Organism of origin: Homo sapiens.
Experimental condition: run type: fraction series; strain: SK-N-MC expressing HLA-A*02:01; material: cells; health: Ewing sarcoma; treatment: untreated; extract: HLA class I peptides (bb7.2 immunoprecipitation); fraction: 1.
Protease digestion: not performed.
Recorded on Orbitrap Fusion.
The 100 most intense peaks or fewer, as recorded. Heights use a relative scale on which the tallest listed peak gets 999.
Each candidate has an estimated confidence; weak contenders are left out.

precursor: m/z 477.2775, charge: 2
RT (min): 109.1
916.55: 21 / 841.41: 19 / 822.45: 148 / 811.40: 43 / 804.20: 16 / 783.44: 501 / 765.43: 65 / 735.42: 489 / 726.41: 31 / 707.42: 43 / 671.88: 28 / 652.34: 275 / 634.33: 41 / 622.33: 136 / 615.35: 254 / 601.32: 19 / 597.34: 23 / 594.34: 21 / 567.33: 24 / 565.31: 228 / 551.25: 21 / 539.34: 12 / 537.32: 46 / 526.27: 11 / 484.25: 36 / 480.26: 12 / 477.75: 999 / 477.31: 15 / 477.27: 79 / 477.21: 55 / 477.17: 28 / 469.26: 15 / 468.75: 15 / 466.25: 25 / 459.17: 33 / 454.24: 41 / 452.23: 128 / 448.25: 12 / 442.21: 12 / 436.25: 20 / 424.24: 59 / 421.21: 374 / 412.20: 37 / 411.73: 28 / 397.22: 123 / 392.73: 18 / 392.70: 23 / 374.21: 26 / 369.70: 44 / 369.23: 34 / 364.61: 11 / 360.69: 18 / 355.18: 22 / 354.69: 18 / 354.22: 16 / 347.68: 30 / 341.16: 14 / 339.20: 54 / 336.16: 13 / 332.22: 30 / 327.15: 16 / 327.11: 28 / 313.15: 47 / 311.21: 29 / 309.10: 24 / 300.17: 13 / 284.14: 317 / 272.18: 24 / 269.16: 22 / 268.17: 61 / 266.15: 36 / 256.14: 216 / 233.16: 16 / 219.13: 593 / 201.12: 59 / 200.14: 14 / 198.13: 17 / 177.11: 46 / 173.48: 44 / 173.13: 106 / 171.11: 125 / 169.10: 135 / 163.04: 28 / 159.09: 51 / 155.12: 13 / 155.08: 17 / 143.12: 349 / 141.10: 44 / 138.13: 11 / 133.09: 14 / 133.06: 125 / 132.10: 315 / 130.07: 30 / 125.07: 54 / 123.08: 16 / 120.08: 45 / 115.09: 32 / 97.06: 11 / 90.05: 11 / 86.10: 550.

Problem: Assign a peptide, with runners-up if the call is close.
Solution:
#1 GLPAPWISL | 0.99

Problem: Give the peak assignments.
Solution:
* 219.13 = y2+
* 86.10 = imm(L/I)
* 783.44 = y7+
* 735.42 = b7+
* 143.12 = a2+
* 284.14 = int(PW)
* 132.10 = y1+
* 652.34 = int(PAPWIS)
* 615.35 = y5+
* 565.31 = int(PAPWI)
* 256.14 = int(PW-CO)
* 822.45 = b8+
* 622.33 = b6+
* 169.10 = int(PA)
* 452.23 = int(PAPW)
* 171.11 = b2+
* 397.22 = int(PWI)
* 765.43 = y7-H2O+
* 268.17 = b3+
* 201.12 = y2-H2O+
* 339.20 = b4+
* 159.09 = imm(W)
* 141.10 = int(PA-CO)
* 707.42 = a7+
* 266.15 = int(PAP)
* 484.25 = int(PWIS)
* 332.22 = y3+
* 311.21 = a4+
* 272.18 = int(WI-CO)
* 597.34 = y5-H2O+
* 355.18 = int(APW)
* 594.34 = a6+
* 436.25 = b5+
* 300.17 = int(WI)